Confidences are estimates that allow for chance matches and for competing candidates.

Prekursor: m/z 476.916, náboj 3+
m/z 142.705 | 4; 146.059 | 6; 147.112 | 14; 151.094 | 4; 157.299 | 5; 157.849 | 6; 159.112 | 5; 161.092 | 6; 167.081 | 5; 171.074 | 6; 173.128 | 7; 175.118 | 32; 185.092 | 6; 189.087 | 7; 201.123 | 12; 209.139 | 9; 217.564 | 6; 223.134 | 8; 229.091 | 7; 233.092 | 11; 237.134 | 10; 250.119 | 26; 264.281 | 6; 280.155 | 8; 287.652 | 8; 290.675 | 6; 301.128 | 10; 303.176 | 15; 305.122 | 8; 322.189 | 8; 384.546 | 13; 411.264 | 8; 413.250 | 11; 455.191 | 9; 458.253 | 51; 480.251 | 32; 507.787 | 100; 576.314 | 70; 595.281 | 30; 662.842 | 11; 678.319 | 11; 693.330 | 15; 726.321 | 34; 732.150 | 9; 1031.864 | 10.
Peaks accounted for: 175.118 (y1 +R); 223.134 (y3++ +NR); 287.652 (y4++ +E); 458.253 (y7++ +VLE); 507.787 (y8++ +V); 576.314 (y9++ +H); 384.546 (y9+++); 250.119 (a2); 209.139 (HV-CO internal); 237.134 (HV internal); 301.128 (YH internal)
Suggested sequence: NYHVVLEENRR
Estimated confidence: confident, 99%
Calculated monoisotopic mass: 1427.7270 Da; Intensity explained: 49%; Order not shown by the fragments: N1-Y2, V5-E7, N9-R10

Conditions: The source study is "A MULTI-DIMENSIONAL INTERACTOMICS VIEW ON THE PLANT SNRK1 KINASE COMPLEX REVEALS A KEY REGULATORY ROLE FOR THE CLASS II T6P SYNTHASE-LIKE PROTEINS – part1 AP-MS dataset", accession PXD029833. Source species: Arabidopsis thaliana. Proteolysis was carried out with trypsin.